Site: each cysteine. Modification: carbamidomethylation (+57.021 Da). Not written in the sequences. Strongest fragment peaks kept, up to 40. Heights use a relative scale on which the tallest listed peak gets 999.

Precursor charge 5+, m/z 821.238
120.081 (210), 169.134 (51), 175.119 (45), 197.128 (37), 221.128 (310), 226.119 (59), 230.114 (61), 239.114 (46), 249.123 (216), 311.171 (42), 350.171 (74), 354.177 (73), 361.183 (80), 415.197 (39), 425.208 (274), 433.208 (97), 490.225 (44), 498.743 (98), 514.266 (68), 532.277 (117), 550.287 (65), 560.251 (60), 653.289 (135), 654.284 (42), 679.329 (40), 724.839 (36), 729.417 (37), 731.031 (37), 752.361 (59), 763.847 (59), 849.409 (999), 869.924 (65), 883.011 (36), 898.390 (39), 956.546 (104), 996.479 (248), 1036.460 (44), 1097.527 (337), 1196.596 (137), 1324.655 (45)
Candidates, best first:
- THVYKPKPLPPAQPPLFPQQVVLADGSSFTHYTTSPR	60%
Precursor neutral mass: 4101.154 Da
Fragment ions: {"imm F": 120.081, "y1+": 175.119, "b2+": 239.114, "b13++": 729.417, "y20+++": 731.031, "y14++": 763.847, "y16++": 869.924, "b16++": 883.011, "b17++": 956.546}
Likely interfering peptide: TFTTVEDNQTQVTFPVYEGER (3+), giving b2+ 249.123, b3+ 350.171, y3+ 361.183, y4+ 490.225, b5+ 550.287, y5+ 653.289, b6+ 679.329, y6+ 752.361, y7+ 849.409, y8+ 996.479, b9+ 1036.460, y9+ 1097.527, y10+ 1196.596, y11+ 1324.655

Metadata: The origin of the sample is Phaffia rhodozyma. Proteolysis was carried out with trypsin. The fragmentation method was HCD, and the measurements were made on Q Exactive HF-X.